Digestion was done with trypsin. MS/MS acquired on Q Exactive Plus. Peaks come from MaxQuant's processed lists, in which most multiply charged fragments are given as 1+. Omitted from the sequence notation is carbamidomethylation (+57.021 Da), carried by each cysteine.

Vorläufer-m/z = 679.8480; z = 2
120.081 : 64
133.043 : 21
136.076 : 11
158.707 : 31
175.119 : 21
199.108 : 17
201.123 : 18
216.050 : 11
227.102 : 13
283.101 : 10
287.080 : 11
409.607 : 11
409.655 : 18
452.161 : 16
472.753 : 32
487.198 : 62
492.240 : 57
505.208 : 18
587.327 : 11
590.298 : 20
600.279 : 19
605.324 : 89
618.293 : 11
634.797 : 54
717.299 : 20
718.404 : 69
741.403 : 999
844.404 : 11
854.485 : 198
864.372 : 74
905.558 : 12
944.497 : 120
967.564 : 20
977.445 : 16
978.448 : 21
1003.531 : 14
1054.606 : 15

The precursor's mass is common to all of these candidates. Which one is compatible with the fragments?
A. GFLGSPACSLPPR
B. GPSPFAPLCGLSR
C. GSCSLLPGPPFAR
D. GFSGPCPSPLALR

Which one? C, GSCSLLPGPPFAR. The counts of b and y ions that match are 1 for A, 1 for B, 8 for C and 1 for D.

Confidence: 0.99
Marked peaks: 175.119 is y(1) +R, 587.327 is y(5), 741.403 is y(7) +PG, 854.485 is y(8) +L, 967.564 is y(9) +L, 1054.606 is y(10) +S, 505.208 is b(5), 618.293 is b(6) +L, 287.080 is b(3)-H2O, 487.198 is b(5)-H2O, 600.279 is b(6)-H2O, 590.298 is a(6), 201.123 is internal SL, 120.081 is F immonium, 133.043 is C(cam) immonium